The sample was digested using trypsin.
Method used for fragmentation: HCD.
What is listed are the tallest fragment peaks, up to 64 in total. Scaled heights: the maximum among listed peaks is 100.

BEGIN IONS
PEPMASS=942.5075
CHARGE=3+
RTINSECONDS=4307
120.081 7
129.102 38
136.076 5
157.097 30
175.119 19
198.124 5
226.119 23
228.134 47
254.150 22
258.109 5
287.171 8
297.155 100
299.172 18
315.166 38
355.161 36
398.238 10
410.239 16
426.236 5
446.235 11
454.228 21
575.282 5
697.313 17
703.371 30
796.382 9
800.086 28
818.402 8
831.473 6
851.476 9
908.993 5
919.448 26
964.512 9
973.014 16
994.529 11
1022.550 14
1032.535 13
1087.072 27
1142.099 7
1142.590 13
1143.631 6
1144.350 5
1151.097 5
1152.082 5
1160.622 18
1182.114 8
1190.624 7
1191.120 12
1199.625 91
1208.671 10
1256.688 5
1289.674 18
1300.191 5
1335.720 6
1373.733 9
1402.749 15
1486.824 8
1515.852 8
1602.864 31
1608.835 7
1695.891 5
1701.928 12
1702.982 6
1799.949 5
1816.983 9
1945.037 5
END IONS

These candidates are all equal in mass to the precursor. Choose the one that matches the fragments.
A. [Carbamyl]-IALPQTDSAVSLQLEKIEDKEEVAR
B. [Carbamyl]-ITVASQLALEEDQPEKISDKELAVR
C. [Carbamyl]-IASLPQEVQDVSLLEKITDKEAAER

C
Matched b and y ion counts: 4 for A, 3 for B and 26 for C.

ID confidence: 0.90
Fragment assignments: 129.102: a1 | 157.097: b1 | 175.119: y1 | 198.124: PQ-CO internal | 226.119: PQ internal | 228.134: b2 | 258.109: QE internal | 287.171: a3 | 297.155: b3-H2O | 315.166: b3 | 355.161: PQE internal | 410.239: b4-H2O | 426.236: SLPQ internal | 446.235: y4 | 454.228: PQEV internal | 575.282: y5 | 697.313: PQEVQD internal | 703.371: y6 | 818.402: y7 | 851.476: y15++ | 908.993: y16++ | 919.448: y8 | 964.512: y17-NH3++ | 973.014: y17++ | 1022.550: y18++ | 1032.535: y9 | 1087.072: y19++ | 1142.099: y20-H2O++ | 1142.590: y20-NH3++ | 1151.097: y20++ | 1160.622: y10 | 1182.114: b21-NH3++ | 1190.624: b21++ | 1191.120: y21-NH3++ | 1199.625: y21++ | 1289.674: y11 | 1402.749: y12 | 1515.852: y13 | 1602.864: y14 | 1701.928: y15 | 1799.949: y16-NH3 | 1816.983: y16 | 1945.037: y17